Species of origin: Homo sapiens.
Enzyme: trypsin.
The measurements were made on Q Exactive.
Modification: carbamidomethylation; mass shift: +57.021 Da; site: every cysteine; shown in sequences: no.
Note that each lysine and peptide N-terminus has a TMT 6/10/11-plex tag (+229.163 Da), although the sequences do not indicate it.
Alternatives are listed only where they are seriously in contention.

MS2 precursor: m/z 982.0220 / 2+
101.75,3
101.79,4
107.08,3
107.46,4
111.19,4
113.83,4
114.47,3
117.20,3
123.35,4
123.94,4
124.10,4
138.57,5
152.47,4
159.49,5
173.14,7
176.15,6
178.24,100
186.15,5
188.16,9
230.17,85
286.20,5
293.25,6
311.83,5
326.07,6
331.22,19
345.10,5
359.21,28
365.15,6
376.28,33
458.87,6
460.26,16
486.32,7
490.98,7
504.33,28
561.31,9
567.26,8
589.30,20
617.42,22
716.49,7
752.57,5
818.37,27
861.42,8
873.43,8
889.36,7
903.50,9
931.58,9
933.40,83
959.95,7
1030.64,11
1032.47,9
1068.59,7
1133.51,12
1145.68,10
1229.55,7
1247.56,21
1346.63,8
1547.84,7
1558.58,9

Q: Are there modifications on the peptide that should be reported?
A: No reportable modification.

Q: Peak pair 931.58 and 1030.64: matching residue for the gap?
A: A gap of 99.06 fits valine (V), residue mass 99.07.

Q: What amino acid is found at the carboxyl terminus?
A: Lysine, K.

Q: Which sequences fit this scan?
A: ETENDDVTNVIQK - 99%

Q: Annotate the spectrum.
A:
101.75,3 n/a
101.79,4 n/a
107.08,3 n/a
107.46,4 n/a
111.19,4 n/a
113.83,4 n/a
114.47,3 n/a
117.20,3 n/a
123.35,4 n/a
123.94,4 n/a
124.10,4 n/a
138.57,5 n/a
152.47,4 n/a
159.49,5 n/a
173.14,7 n/a
176.15,6 n/a
178.24,100 n/a
186.15,5 n/a
188.16,9 n/a
230.17,85 tag ion
286.20,5 n/a
293.25,6 n/a
311.83,5 n/a
326.07,6 n/a
331.22,19 a1
345.10,5 int. NDD
359.21,28 b1
365.15,6 n/a
376.28,33 y1
458.87,6 n/a
460.26,16 b2
486.32,7 y2-H2O
490.98,7 n/a
504.33,28 y2
561.31,9 a3
567.26,8 n/a
589.30,20 b3
617.42,22 y3
716.49,7 y4
752.57,5 n/a
818.37,27 b5
861.42,8 n/a
873.43,8 n/a
889.36,7 n/a
903.50,9 n/a
931.58,9 y6
933.40,83 b6
959.95,7 n/a
1030.64,11 y7
1032.47,9 b7
1068.59,7 n/a
1133.51,12 b8
1145.68,10 y8
1229.55,7 b9-H2O
1247.56,21 b9
1346.63,8 b10
1547.84,7 n/a
1558.58,9 n/a

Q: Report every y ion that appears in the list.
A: y1, y2, y3, y4, y6, y7 and y8.

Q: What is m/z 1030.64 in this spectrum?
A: At m/z 1030.64 the ion is y7, which denotes the last 7 residues (VTNVIQK), charge 1+.

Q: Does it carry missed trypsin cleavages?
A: No missed cleavages.